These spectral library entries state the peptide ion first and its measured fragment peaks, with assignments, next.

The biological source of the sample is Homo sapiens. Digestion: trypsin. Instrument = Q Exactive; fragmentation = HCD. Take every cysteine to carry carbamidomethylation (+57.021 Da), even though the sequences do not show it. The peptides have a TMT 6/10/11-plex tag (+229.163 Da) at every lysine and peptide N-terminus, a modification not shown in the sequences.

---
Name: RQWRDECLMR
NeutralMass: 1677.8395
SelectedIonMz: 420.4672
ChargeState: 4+
data:
- [133.043, 0.21, "immonium C(cam)"]
- [136.076, 0.24]
- [158.092, 0.33, "y(1)-NH3"]
- [170.081, 0.82]
- [174.070, 0.15]
- [175.119, 0.96, "y(1)"]
- [193.639, 0.15, "b(1)²⁺"]
- [198.076, 0.33]
- [230.170, 0.87, "tag ion"]
- [247.644, 0.25]
- [248.181, 0.70]
- [289.133, 0.27, "y(2)-NH3"]
- [300.522, 0.31]
- [306.159, 1.00, "y(2)"]
- [324.517, 0.35, "b(5)³⁺"]
- [339.686, 0.27]
- [358.200, 0.22]
- [365.239, 1.00]
- [367.531, 0.21, "b(6)³⁺"]
- [371.684, 0.17]
- [376.276, 0.31]
- [389.696, 0.23]
- [390.538, 0.23]
- [398.920, 0.19]
- [411.244, 0.20]
- [411.543, 0.31]
- [441.767, 0.22]
- [449.237, 0.20]
- [477.758, 0.94, "b(5)-NH3²⁺"]
- [483.811, 0.23]
- [493.249, 0.17]
- [494.280, 0.24]
- [528.284, 0.34]
- [542.280, 0.47, "b(6)-NH3²⁺"]
- [550.795, 0.16, "b(6)²⁺"]
- [563.303, 0.71]
- [579.274, 0.23, "y(4)"]
- [581.313, 0.43]
- [608.297, 0.19]
- [622.296, 0.17, "b(7)-NH3²⁺"]
Chance of being right: 98%

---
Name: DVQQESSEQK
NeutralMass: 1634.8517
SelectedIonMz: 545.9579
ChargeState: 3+
data:
- [136.076, 0.07]
- [175.119, 0.48]
- [189.087, 0.06]
- [213.087, 0.06]
- [230.170, 1.00, "tag ion"]
- [240.098, 0.20, "internal-QE-H2O"]
- [241.082, 0.18]
- [248.180, 0.71]
- [258.108, 0.07, "internal-QE"]
- [286.665, 0.09]
- [288.203, 0.16]
- [345.197, 0.48, "b(1)"]
- [351.697, 0.23]
- [352.113, 0.08]
- [376.275, 0.80, "y(1)"]
- [415.240, 0.07]
- [416.270, 0.18, "a(2)"]
- [417.245, 0.09]
- [434.230, 0.10]
- [444.265, 0.84, "b(2)"]
- [461.291, 0.35]
- [487.308, 0.27, "y(2)-NH3"]
- [504.335, 0.71, "y(2)"]
- [544.330, 0.08, "a(3)"]
- [572.324, 0.91, "b(3)"]
- [598.339, 0.08]
- [615.363, 0.07, "y(3)-H2O"]
- [633.376, 0.22, "y(3)"]
- [648.337, 0.07]
- [676.334, 0.21]
- [685.363, 0.06]
- [700.384, 0.41, "b(4)"]
- [720.409, 0.17, "y(4)"]
- [731.333, 0.06]
- [740.342, 0.24]
- [801.431, 0.07, "a(5)"]
- [807.440, 0.21, "y(5)"]
- [829.423, 0.08, "b(5)"]
- [936.472, 0.06]
- [1678.129, 0.06]
Chance of being right: 99%

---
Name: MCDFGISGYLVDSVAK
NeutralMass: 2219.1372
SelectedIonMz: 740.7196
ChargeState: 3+
data:
- [120.081, 0.08, "immonium F"]
- [136.076, 0.61, "immonium Y"]
- [185.165, 0.05, "internal-LV-CO"]
- [193.098, 0.05]
- [213.160, 0.04, "internal-LV"]
- [230.171, 0.29, "tag ion"]
- [240.134, 0.06]
- [248.181, 0.09]
- [249.160, 0.03]
- [280.129, 0.03]
- [284.124, 0.06]
- [308.124, 0.06, "internal-SGY"]
- [361.212, 0.05, "b(1)"]
- [376.276, 0.42, "y(1)"]
- [420.683, 0.07]
- [446.310, 0.03]
- [447.313, 1.00, "y(2)"]
- [477.224, 0.03]
- [511.736, 0.06]
- [520.741, 0.04]
- [521.243, 0.06, "b(2)"]
- [540.248, 0.04]
- [546.382, 0.16, "y(3)"]
- [633.414, 0.28, "y(4)"]
- [636.269, 0.35, "b(3)"]
- [730.430, 0.04, "y(5)-H2O"]
- [748.441, 0.35, "y(5)"]
- [783.338, 0.18, "b(4)"]
- [840.359, 0.71, "b(5)"]
- [847.509, 0.14, "y(6)"]
- [925.448, 0.11, "a(6)"]
- [953.444, 0.24, "b(6)"]
- [960.595, 0.03, "y(7)"]
- [1022.467, 0.04, "b(7)-H2O"]
- [1040.475, 0.13, "b(7)"]
- [1079.486, 0.11, "b(8)-H2O"]
- [1097.497, 0.46, "b(8)"]
- [1232.564, 0.10, "a(9)"]
- [1260.560, 0.25, "b(9)"]
- [1373.645, 0.05, "b(10)"]
Chance of being right: 99%

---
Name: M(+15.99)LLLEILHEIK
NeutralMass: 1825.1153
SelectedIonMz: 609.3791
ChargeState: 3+
data:
- [120.081, 0.24]
- [136.076, 0.09]
- [229.155, 0.14]
- [230.171, 0.51, "tag ion"]
- [239.095, 0.11]
- [243.134, 0.09, "internal-LE"]
- [251.150, 0.15, "internal-LH"]
- [267.109, 0.20, "internal-HE"]
- [299.062, 0.15]
- [313.207, 0.14]
- [355.071, 0.18]
- [360.224, 0.08]
- [362.182, 0.09, "internal-LHE-H2O"]
- [376.276, 0.77, "y(1)"]
- [377.206, 0.11, "b(1)"]
- [378.235, 0.53, "y(4)²⁺"]
- [380.193, 0.08, "internal-LHE"]
- [426.292, 0.17, "b(2)-CH4SO"]
- [489.360, 1.00, "y(2)"]
- [490.290, 0.16, "b(2)"]
- [539.376, 0.40, "b(3)-CH4SO"]
- [588.046, 0.08, "precursor-CH4SO³⁺"]
- [600.392, 0.13, "y(3)-H2O"]
- [603.375, 0.23, "b(3)"]
- [618.403, 0.98, "y(3)"]
- [652.460, 0.34, "b(4)-CH4SO"]
- [706.343, 0.08]
- [716.458, 0.21, "b(4)"]
- [724.355, 0.21]
- [753.507, 0.11]
- [755.462, 0.57, "y(4)"]
- [781.503, 0.98, "b(5)-CH4SO"]
- [843.430, 0.09]
- [845.501, 0.51, "b(5)"]
- [868.546, 0.15, "y(5)"]
- [871.425, 0.18]
- [894.587, 0.40, "b(6)-CH4SO"]
- [958.589, 0.13, "b(6)"]
- [1007.673, 0.20, "b(7)-CH4SO"]
- [1071.668, 0.09, "b(7)"]
Chance of being right: 99%